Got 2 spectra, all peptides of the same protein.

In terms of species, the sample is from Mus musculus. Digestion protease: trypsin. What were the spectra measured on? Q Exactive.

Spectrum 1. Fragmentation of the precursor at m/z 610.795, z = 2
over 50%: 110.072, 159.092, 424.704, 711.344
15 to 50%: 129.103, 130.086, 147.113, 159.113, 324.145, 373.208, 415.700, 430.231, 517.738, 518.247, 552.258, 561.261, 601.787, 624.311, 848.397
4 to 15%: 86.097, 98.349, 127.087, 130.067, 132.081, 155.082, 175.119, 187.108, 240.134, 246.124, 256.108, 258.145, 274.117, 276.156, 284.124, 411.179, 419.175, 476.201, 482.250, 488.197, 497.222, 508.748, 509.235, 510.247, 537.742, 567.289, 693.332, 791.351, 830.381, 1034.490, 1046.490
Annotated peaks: y1 147.113, y2 276.156, y3 373.208, y4 430.231, y5 567.289, y6 624.311, y7 711.344, y8 848.397, y8++ 424.704, y9 1034.490, y10++ 561.261, b2 187.108, b4 510.247, b10++ 537.742, y1-H2O 129.103, y1-NH3 130.086, y2-H2O 258.145, y7-H2O 693.332, y8-H2O++ 415.700, y9-NH3++ 509.235, y10-H2O++ 552.258, a2 159.113, a4 482.250, parent-H2O++ 601.787, int. GP-CO 127.087, int. GP 155.082, int. SW-CO 246.124, int. SW-H2O 256.108, int. SW 274.117, int. GPE 284.124, int. WH 324.145, int. SWH 411.179, imm. H 110.072, imm. W 159.092
Candidates, best first:
* VSWHSGHGPEK (confident)

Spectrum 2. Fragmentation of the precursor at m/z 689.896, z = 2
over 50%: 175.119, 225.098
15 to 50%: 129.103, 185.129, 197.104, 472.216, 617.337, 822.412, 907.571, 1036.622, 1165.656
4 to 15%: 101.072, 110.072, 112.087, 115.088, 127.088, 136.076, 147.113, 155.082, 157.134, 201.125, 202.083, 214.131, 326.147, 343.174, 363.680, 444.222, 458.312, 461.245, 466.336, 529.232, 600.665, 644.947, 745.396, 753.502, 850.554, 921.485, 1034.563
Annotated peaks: y1 175.119, y4 458.312, y7 753.502, y8 850.554, y9 907.571, y10 1036.622, y11 1165.656, b2 214.131, b3 343.174, b4 472.216, b5 529.232, b8 822.412, b9 921.485, b9++ 461.245, b10 1034.563, b2-NH3 197.104, b3-NH3 326.147, a4 444.222, int. GP-CO 127.088, int. GP 155.082, imm. R-NH3 112.087
Candidates, best first:
* GREEGPPVVIVAR (confident)

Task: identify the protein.
Collagen alpha-1(VII) chain (Col7a1, Q63870).